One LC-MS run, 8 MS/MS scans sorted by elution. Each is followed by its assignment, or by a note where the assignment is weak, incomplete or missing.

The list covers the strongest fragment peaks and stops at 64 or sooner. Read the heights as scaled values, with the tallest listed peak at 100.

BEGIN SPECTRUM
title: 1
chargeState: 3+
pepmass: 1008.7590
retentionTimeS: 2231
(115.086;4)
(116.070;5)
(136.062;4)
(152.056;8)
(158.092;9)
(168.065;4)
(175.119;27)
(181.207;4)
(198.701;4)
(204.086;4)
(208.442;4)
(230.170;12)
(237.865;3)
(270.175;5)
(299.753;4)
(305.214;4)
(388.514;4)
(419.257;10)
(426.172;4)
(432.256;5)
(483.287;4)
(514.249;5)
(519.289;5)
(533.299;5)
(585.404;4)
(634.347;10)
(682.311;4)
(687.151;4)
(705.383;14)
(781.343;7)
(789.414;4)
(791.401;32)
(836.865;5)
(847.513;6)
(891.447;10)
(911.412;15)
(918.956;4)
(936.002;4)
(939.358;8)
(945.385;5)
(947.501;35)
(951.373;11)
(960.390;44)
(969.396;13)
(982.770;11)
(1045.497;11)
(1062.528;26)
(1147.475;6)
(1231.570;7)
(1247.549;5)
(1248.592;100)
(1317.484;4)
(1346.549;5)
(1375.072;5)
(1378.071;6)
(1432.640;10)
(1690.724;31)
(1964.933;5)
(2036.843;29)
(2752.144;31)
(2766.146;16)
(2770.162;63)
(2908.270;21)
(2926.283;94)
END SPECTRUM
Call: [TMTpro]-NNTAADTEDEES[Phospho]DGEDRGGGTSGSLR (0.95)
Formula: C107[13C]7H184N35[15N]2O57P
Measured neutral mass: 3023.255 Da
What each peak is: 158.092 y1-NH3; 175.119 y1; 305.214 whole tag; 419.257 b1; 432.256 y4; 519.289 y5; 533.299 b2; 634.347 b3; 682.311 y14^2; 705.383 b4; 781.343 y16-H3PO4^2; 791.401 y9; 891.447 b6; 947.501 y10; 1045.497 y11-NH3; 1062.528 y11; 1231.570 y13-NH3; 1248.592 y13; 1432.640 y15-H3PO4; 1690.724 y17-H3PO4

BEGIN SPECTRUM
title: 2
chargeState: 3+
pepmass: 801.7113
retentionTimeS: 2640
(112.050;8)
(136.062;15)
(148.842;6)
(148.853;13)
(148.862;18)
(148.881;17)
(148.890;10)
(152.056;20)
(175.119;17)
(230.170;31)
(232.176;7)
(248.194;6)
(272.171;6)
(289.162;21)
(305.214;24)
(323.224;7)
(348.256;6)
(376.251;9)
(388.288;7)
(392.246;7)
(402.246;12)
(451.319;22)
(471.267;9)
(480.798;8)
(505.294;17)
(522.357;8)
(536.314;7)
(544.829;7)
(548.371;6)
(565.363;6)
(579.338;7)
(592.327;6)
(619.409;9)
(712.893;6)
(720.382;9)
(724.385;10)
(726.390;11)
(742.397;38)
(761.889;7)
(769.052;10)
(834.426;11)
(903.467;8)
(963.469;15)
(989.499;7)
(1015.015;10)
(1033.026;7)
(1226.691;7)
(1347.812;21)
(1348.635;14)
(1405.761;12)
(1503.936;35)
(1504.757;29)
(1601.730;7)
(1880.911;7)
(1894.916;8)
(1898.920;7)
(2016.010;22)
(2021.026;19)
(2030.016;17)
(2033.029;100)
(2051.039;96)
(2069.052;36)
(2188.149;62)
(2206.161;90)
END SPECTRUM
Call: [TMTpro]-AESQNESS[Phospho]QGK[TMTpro]S[Phospho]IGGR (0.60); else [TMTpro]-AESQNES[Phospho]SQGK[TMTpro]S[Phospho]IGGR (0.30)
Measured neutral mass: 2402.112 Da
What each peak is under the best match: 175.119 y1; 289.162 y3; 305.214 whole tag; 348.256 a1; 376.251 b1; 402.246 y4; 471.267 y5-H3PO4; 480.798 y7-H3PO4^2; 505.294 b2; 544.829 y8-H3PO4^2; 592.327 b3; 720.382 b4; 769.052 p-H3PO4^3; 834.426 b5; 963.469 b6

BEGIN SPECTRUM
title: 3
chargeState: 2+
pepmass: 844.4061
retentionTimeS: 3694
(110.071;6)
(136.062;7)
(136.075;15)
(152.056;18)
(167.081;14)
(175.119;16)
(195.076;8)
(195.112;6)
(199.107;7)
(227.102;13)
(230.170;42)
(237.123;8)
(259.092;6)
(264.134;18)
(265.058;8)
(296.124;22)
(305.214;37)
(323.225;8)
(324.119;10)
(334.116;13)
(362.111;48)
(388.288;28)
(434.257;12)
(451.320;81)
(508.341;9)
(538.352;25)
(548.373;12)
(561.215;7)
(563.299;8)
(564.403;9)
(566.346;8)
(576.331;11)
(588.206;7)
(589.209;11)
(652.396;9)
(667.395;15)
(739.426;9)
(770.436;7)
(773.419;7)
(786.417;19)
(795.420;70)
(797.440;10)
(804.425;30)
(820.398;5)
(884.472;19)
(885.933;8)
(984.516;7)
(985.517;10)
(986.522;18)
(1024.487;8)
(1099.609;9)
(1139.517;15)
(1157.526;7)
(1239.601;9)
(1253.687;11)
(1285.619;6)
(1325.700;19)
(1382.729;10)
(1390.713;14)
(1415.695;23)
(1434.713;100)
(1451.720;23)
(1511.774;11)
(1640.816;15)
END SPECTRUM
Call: [TMTpro]-EES[Phospho]TSGFDK[TMTpro] (0.65); else [TMTpro]-EESTS[Phospho]GFDK[TMTpro] (0.20); else [TMTpro]-EEST[Phospho]SGFDK[TMTpro] (0.15)
Measured neutral mass: 1686.798 Da
What each peak is under the best match: 305.214 whole tag; 434.257 b1; 451.320 y1; 563.299 b2; 566.346 y2; 770.436 y4; 795.420 p-H3PO4^2; 820.398 b5-H3PO4; 1024.487 b7-H3PO4; 1139.517 b8-H3PO4

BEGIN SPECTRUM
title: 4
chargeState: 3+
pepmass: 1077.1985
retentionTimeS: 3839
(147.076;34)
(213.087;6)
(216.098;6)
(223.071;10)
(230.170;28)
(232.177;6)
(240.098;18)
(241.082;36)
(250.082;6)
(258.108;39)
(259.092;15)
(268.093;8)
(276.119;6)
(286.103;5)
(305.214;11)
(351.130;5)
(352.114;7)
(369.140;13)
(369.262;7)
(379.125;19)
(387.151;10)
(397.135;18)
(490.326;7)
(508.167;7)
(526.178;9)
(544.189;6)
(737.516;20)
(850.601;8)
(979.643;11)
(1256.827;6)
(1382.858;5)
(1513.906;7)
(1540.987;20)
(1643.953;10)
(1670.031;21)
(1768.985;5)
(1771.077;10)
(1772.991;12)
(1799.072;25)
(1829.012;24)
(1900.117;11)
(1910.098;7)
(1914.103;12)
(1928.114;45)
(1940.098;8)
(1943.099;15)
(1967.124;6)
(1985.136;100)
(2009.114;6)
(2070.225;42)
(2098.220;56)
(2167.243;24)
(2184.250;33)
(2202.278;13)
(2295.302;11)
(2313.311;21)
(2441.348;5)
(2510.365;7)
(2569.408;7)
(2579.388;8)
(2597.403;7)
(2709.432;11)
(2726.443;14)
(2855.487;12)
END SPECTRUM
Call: [TMTpro]-K[TMTpro]LEK[TMTpro]EEEEGIS[Phospho]QESSEEEQ (0.45); else [TMTpro]-K[TMTpro]LEK[TMTpro]EEEEGISQES[Phospho]SEEEQ (0.35); else [TMTpro]-K[TMTpro]LEK[TMTpro]EEEEGISQESS[Phospho]EEEQ (0.20)
Measured neutral mass: 3228.574 Da
What each peak is under the best match: 147.076 y1; 258.108 y2-H2O; 259.092 y2-NH3; 276.119 y2; 305.214 whole tag; 369.262 b1^2; 387.151 y3-H2O; 490.326 b3^2; 737.516 b1; 850.601 b2; 979.643 b3; 1540.987 b5; 1670.031 b6; 1771.077 a7; 1799.072 b7; 1900.117 a8; 1910.098 b8-H2O; 1928.114 b8; 1967.124 b9-H2O; 1985.136 b9; 2070.225 a10; 2098.220 b10; 2167.243 b11-H3PO4; 2295.302 b12-H3PO4

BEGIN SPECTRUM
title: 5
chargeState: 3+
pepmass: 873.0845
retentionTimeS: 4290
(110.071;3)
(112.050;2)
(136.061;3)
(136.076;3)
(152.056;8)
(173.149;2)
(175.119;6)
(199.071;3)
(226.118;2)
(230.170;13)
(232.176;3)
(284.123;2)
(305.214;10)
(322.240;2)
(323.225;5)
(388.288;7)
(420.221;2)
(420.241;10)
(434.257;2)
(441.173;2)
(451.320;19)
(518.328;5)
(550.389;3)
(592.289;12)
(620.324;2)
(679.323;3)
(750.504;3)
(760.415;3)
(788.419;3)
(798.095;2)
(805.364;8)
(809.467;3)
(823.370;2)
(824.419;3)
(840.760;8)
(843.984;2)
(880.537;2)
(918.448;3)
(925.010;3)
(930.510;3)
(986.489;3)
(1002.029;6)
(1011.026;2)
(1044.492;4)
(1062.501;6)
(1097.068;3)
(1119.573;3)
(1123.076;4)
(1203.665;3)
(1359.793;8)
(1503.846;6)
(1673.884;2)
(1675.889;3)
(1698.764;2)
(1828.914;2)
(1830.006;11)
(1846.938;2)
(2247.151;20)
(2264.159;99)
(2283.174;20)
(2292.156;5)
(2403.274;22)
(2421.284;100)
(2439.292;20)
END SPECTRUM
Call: [TMTpro]-DGDSGSLGS[Phospho]PS[Phospho]ASRESLVK[TMTpro] (0.30); else [TMTpro]-DGDSGSLGS[Phospho]PSAS[Phospho]RESLVK[TMTpro] (0.30); else [TMTpro]-DGDSGS[Phospho]LGSPS[Phospho]ASRESLVK[TMTpro] (0.20); else [TMTpro]-DGDSGS[Phospho]LGSPSAS[Phospho]RESLVK[TMTpro] (0.15)
Measured neutral mass: 2616.232 Da
What each peak is under the best match: 305.214 whole tag; 420.241 b1; 451.320 y1; 518.328 y6^2; 550.389 y2; 592.289 b3; 679.323 b4; 750.504 y4; 805.364 b6-H2O; 823.370 b6; 918.448 b7-H2O; 1062.501 b9-H3PO4; 1359.793 y10-H3PO4

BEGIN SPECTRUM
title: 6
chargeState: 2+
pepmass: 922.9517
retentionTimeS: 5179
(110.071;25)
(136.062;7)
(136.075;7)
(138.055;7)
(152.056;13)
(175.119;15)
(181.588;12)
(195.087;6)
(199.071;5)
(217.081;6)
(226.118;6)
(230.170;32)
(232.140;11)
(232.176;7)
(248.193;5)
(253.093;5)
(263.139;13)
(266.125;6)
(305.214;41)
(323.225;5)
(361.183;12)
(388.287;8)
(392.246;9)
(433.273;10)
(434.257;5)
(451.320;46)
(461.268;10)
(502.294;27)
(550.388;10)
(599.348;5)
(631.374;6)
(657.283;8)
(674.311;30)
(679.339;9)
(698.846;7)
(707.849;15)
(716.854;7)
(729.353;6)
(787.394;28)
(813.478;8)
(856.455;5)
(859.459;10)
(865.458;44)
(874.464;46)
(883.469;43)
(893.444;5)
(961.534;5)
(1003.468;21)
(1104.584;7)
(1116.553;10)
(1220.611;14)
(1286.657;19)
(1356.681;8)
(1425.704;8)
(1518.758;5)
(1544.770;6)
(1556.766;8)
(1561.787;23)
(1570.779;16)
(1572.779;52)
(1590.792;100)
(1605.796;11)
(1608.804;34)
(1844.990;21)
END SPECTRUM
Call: [TMTpro]-SS[Phospho]GLISELPSEEGR (0.95)
Formula: C68[13C]7H127N18[15N]2O31P
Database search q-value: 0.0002
Measured neutral mass: 1843.889 Da
What each peak is: 175.119 y1; 232.140 y2; 305.214 whole tag; 361.183 y3; 392.246 b1; 461.268 b2-H3PO4; 631.374 b4-H3PO4; 657.283 y6-NH3; 674.311 y6; 729.353 b4; 787.394 y7; 1003.468 y9; 1116.553 y10; 1286.657 y12

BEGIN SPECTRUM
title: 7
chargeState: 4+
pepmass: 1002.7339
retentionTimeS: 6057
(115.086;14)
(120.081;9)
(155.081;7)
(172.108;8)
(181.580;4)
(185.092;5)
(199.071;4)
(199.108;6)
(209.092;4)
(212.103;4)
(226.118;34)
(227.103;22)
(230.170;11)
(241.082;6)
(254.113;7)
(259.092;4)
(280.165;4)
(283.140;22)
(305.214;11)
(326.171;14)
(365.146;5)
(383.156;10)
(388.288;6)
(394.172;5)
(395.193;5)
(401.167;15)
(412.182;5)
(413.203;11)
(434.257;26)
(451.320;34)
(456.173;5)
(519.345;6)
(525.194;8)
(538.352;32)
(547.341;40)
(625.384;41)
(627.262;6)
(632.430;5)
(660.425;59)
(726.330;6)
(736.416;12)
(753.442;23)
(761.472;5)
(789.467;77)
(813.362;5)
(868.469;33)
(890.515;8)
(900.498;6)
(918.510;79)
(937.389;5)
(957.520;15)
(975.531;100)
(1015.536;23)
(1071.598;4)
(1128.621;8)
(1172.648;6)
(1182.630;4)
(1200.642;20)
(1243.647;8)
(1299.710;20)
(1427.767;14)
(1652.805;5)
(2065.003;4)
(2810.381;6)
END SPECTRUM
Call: [TMTpro]-ELLEEGPQVQPSS[Phospho]EPEVSSTQEDLFDQSSK[TMTpro] (0.25); else [TMTpro]-ELLEEGPQVQPS[Phospho]SEPEVSSTQEDLFDQSSK[TMTpro] (0.25); else [TMTpro]-ELLEEGPQVQPSSEPEVS[Phospho]STQEDLFDQSSK[TMTpro] (0.20); else [TMTpro]-ELLEEGPQVQPSSEPEVSS[Phospho]TQEDLFDQSSK[TMTpro] (0.20)
Measured neutral mass: 4006.906 Da
What each peak is under the best match: 120.081 immonium F; 155.081 int. GP; 185.092 int. PS; 199.108 int. EP-CO; 209.092 int. EP-H2O; 226.118 int. PQ; 227.103 int. EP; 241.082 int. EE-H2O; 259.092 int. EE; 283.140 int. GPQ; 305.214 whole tag; 326.171 int. PEV; 412.182 int. EGPQ; 413.203 int. PEVS; 434.257 b1; 451.320 y1; 519.345 a2; 538.352 y2; 547.341 b2; 625.384 y3; 632.430 a3; 660.425 b3; 736.416 y4-NH3; 753.442 y4; 761.472 a4; 789.467 b4; 868.469 y5; 890.515 a5; 900.498 b5-H2O; 918.510 b5; 957.520 b6-H2O; 975.531 b6; 1015.536 y6; 1128.621 y7; 1172.648 a8; 1182.630 b8-H2O; 1200.642 b8; 1243.647 y8; 1299.710 b9; 1427.767 b10

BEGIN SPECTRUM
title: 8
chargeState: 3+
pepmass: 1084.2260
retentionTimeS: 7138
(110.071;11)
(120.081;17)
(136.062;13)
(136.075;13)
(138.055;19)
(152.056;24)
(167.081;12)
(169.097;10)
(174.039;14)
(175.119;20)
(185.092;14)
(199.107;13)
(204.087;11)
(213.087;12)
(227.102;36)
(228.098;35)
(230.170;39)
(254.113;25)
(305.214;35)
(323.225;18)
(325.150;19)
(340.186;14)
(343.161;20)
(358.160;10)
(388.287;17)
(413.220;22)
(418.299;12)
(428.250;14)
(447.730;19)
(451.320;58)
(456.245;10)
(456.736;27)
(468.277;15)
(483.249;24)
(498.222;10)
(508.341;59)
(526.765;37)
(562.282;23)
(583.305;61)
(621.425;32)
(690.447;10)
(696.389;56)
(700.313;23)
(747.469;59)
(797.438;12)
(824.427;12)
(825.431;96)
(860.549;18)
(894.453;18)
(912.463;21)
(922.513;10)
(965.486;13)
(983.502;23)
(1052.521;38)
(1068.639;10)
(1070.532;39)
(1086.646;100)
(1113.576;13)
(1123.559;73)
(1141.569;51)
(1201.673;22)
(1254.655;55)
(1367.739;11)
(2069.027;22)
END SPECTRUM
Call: [TMTpro]-YDLESASAILPSSALEDPELGS[Phospho]LGK[TMTpro] (0.99)
Formula: C128[13C]14H231N28[15N]4O51P
Measured neutral mass: 3249.656 Da
What each peak is: 136.075 immonium Y; 167.081 int. PS-H2O; 185.092 int. PS; 199.107 int. PE-CO; 213.087 int. DP; 227.102 int. PE; 305.214 whole tag; 340.186 int. PEL; 343.161 int. PSSA; 358.160 int. DLE; 451.320 y1; 456.245 int. PSSAL; 468.277 b1; 508.341 y2; 583.305 b2; 621.425 y3; 690.447 y4-H3PO4; 696.389 b3; 747.469 y5-H3PO4; 797.438 a4; 825.431 b4; 860.549 y6-H3PO4; 894.453 b5-H2O; 912.463 b5; 965.486 b6-H2O; 983.502 b6; 1052.521 b7-H2O; 1070.532 b7; 1086.646 y8-H3PO4; 1113.576 a8; 1123.559 b8-H2O; 1141.569 b8; 1201.673 y9-H3PO4; 1254.655 b9; 1367.739 b10

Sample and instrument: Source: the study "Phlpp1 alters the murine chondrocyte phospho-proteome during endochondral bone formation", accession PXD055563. The sample was taken from Mus musculus. The peptides come from proteins digested with trypsin. Which instrument? Orbitrap Fusion Lumos.